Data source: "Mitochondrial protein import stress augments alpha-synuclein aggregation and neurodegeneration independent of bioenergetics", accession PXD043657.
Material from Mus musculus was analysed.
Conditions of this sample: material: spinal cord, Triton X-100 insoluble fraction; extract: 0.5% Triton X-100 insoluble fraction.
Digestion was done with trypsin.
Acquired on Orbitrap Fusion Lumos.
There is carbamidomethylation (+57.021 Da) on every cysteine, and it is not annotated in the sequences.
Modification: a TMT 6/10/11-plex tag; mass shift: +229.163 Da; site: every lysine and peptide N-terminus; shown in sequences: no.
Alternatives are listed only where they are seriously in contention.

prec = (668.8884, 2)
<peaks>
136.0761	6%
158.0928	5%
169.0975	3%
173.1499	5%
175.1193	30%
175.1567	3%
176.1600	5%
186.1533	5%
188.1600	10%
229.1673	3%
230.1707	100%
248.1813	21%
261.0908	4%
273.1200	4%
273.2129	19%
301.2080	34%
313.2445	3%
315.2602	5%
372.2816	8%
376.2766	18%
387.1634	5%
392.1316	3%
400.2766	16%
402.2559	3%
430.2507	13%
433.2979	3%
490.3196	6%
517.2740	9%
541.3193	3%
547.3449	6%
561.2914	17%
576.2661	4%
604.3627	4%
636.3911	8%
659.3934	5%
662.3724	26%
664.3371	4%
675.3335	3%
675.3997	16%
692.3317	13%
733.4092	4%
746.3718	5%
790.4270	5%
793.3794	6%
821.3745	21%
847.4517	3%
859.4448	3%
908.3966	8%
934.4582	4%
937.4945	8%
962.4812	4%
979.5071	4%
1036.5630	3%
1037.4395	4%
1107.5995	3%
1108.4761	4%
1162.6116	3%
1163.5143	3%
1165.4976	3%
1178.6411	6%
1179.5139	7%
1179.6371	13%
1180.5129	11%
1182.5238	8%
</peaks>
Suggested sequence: AVFDANNK 0.99
Modifications: only the fixed ones
Elemental formula: C54[13C]8H99N13[15N]2O17
Mass error: +5.2 ppm
Explained intensity: 46%
Bonds covered: 7 of 7
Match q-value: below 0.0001
From protein: Active breakpoint cluster region-related protein (Abr, Q5SSL4)
Position in protein: 696-703
Taxon: Mus musculus
Residues the ladder does not order: none
Fragment assignments:
* 230.1707 = cleaved tag
* 301.2080 = b1
* 662.3724 = b4
* 273.2129 = a1
* 376.2766 = y1
* 675.3997 = y4
* 400.2766 = b2
* 372.2816 = a2
* 937.4945 = y6
* 490.3196 = y2
* 547.3449 = b3
* 790.4270 = y5
* 604.3627 = y3
* 733.4092 = b5
* 847.4517 = b6
* 1036.5630 = y7
Looks chimeric with: AEMMELNDR, charge 2, m/z 669.33; its peaks: y1 175.1193, b2 430.2507, y4 517.2740, b3 561.2914, b4 692.3317, b5 821.3745, y7 908.3966, b6 934.4582, y8 1037.4395